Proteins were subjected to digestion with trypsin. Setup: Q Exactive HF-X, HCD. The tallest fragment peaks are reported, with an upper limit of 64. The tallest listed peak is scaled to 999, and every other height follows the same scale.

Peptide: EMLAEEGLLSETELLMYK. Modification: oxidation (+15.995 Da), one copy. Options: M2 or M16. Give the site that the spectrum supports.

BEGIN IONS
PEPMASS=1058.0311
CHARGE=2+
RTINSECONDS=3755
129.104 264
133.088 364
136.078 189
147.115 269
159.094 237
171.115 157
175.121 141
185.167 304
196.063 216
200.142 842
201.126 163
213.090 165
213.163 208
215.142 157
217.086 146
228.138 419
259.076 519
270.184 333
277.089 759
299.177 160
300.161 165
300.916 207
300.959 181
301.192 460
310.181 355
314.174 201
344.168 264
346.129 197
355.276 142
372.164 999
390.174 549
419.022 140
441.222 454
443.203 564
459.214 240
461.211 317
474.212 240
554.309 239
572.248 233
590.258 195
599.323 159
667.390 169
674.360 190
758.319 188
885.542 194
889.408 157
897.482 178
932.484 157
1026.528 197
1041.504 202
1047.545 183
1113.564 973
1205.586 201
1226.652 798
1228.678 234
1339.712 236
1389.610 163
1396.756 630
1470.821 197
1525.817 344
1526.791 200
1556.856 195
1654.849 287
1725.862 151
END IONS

M2 carries the modification: EM(ox)LAEEGLLSETELLMYK. The modification must be on M2, not on M16, to fit b2 at 277.089, y9 at 1113.564 and y10 at 1226.652.

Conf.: 99%
Peak identities: 372.164 (b3-H2O), 1113.564 (y9), 1226.652 (y10), 277.089 (b2), 1396.756 (y12), 443.203 (b4-H2O), 390.174 (b3), 259.076 (b2-H2O), 441.222 (y3), 310.181 (y2), 1525.817 (y13), 461.211 (b4), 1654.849 (y14), 147.115 (y1), 129.104 (y1-H2O), 554.309 (y4), 572.248 (b5-H2O), 314.174 (internal LAE), 1026.528 (y8), 590.258 (b5), 136.078 (Y immonium), 758.319 (b7-H2O), 897.482 (y7), 667.390 (y5), 213.090 (b2-CH4SO), 300.161 (internal EGL), 201.126 (internal LS), 889.408 (b8), 171.115 (internal GL), 1725.862 (y15), 217.086 (internal SE)